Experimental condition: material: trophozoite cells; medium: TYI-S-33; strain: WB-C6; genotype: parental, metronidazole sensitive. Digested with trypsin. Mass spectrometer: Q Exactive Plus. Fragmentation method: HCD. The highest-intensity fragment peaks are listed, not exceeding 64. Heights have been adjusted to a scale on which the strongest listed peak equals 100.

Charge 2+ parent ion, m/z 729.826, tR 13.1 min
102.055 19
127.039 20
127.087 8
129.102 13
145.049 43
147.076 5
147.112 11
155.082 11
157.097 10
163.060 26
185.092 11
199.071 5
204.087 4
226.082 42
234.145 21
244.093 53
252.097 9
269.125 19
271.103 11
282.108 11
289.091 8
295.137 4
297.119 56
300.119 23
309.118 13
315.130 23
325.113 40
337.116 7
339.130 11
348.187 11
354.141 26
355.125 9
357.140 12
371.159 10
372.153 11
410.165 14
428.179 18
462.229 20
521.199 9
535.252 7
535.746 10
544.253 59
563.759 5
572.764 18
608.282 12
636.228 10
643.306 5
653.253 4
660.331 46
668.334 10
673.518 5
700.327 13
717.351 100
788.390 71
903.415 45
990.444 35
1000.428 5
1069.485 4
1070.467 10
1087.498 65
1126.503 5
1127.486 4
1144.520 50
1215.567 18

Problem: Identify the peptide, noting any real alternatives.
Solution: ENAGPSDAGPTNNSK
Reliability: very strong, 99%

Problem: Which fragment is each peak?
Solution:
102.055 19 a1
127.039 20 ?
127.087 8 GP-CO internal
129.102 13 y1-H2O
145.049 43 ?
147.076 5 ?
147.112 11 y1
155.082 11 GP internal
157.097 10 PS-CO internal
163.060 26 ?
185.092 11 PS internal
199.071 5 ?
204.087 4 ?
226.082 42 b2-H2O
234.145 21 y2
244.093 53 b2
252.097 9 ?
269.125 19 ?
271.103 11 ?
282.108 11 PSD-H2O internal
289.091 8 ?
295.137 4 ?
297.119 56 b3-H2O
300.119 23 PSD internal
309.118 13 ?
315.130 23 b3
325.113 40 ?
337.116 7 ?
339.130 11 ?
348.187 11 y3
354.141 26 b4-H2O
355.125 9 b4-NH3
357.140 12 GPSD internal
371.159 10 PSDA internal
372.153 11 b4
410.165 14 ?
428.179 18 PSDAG internal
462.229 20 y4
521.199 9 ?
535.252 7 y11-H2O²⁺
535.746 10 y11-NH3²⁺
544.253 59 y11²⁺
563.759 5 y12-H2O²⁺
572.764 18 y12²⁺
608.282 12 y13²⁺
636.228 10 ?
643.306 5 y6-NH3
653.253 4 b7-H2O
660.331 46 y6
668.334 10 ?
673.518 5 ?
700.327 13 y7-NH3
717.351 100 y7
788.390 71 y8
903.415 45 y9
990.444 35 y10
1000.428 5 ?
1069.485 4 y11-H2O
1070.467 10 y11-NH3
1087.498 65 y11
1126.503 5 y12-H2O
1127.486 4 y12-NH3
1144.520 50 y12
1215.567 18 y13